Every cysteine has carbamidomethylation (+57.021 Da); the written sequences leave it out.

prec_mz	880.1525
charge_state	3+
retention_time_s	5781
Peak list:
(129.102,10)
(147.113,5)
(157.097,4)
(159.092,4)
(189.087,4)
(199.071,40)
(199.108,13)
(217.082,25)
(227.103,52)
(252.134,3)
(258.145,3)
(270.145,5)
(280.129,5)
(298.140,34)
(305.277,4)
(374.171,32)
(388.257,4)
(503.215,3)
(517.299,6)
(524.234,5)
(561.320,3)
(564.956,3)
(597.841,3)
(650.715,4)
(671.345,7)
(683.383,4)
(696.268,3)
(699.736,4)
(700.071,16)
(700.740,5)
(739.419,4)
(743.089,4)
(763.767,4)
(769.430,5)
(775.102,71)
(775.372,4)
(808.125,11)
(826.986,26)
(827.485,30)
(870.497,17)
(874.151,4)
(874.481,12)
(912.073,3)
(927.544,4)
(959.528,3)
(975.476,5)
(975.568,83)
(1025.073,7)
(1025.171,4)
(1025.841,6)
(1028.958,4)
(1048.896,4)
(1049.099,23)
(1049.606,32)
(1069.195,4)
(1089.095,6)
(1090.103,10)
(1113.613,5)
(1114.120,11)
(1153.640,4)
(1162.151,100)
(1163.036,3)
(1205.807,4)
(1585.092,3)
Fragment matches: y20(2+) at 1162.151, y17(2+) at 975.568, y20(3+) at 775.102, int. PE at 227.103, b2-H2O at 199.071, b3-H2O at 298.140, y18(2+) iso1 at 1049.606, int. PEF at 374.171, y14(2+) iso1 at 827.485, y14(2+) at 826.986, b2 at 217.082, y18(2+) at 1049.099, y15(2+) at 870.497, int. PE-CO at 199.108, p-NH3(3+) at 874.481, y21(3+) at 808.125, y19(2+) iso1 at 1114.120, y1-H2O at 129.102, int. PEFPLS at 671.345, y4 at 517.299, b5-H2O at 524.234, y1 at 147.113, y19(2+) at 1113.613, a2 at 189.087, y3 at 388.257, y20-NH3(2+) at 1153.640, p-H2O(3+) at 874.151, y8 at 959.528, y2-NH3 at 258.145
Top hit: ESVPEFPLSPPKKKDLSLEEIQK (confident)
Modifications: none | Error: +3.5 ppm | Share of listed intensity explained: 81% | Neutral mass: 2637.436 Da

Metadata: Source organism: Homo sapiens. Recorded for this sample: strain: K562; material: cytoplasmic fraction; extract: total protein; method: nanoLC-MS/MS Q Exactive Plus, data-dependent. Digestion was done with trypsin. Fragmentation = HCD.